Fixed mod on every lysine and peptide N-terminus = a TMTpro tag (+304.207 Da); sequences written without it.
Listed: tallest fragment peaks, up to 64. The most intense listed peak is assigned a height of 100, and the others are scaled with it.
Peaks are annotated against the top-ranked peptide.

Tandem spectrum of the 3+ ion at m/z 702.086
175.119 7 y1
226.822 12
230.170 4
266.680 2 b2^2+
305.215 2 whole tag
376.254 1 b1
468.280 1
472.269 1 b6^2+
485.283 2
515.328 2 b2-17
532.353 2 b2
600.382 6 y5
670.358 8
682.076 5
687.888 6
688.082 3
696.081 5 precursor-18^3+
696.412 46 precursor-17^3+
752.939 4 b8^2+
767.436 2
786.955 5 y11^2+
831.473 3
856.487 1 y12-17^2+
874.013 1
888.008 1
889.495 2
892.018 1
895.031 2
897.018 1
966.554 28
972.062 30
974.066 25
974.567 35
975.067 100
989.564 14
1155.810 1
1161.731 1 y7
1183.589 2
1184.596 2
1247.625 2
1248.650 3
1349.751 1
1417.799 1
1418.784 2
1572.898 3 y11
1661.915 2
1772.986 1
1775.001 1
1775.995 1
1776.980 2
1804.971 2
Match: ARPQGEKELAQLR (very likely)
Matched intensity: 22%; Backbone bonds with an ion: 5 of 12; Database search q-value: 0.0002; Order not shown by the fragments: P3-E6, K7-E8, L9-L12

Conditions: Protease used: trypsin. The data come from Orbitrap Fusion Lumos.